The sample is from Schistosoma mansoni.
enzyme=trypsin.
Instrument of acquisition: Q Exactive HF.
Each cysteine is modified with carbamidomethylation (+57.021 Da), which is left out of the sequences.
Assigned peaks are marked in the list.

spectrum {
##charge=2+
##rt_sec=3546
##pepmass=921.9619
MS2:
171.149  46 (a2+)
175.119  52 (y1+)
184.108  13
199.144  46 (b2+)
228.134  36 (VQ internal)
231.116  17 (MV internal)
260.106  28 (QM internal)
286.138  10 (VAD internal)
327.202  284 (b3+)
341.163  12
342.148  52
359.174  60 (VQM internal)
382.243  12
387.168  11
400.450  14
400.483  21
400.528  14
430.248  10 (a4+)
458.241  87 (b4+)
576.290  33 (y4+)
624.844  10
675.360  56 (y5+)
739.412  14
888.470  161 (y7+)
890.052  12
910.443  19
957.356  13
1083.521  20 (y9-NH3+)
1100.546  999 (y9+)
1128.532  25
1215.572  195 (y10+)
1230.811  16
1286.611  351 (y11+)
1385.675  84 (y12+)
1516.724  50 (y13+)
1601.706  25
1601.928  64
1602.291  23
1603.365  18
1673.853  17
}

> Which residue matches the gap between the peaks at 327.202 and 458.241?
Gap of 131.039 observed, consistent with residue mass 131.040 for methionine (M).

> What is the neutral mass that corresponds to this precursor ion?
M = (m/z − 1.00728) × 2 = 1841.909 Da.

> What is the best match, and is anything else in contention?
  VVQMVADPDNVVQCLR (99%)

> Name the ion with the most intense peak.
Peak at m/z 1100.546, assigned y9+: the last 9 residues (PDNVVQCLR), charge 1+.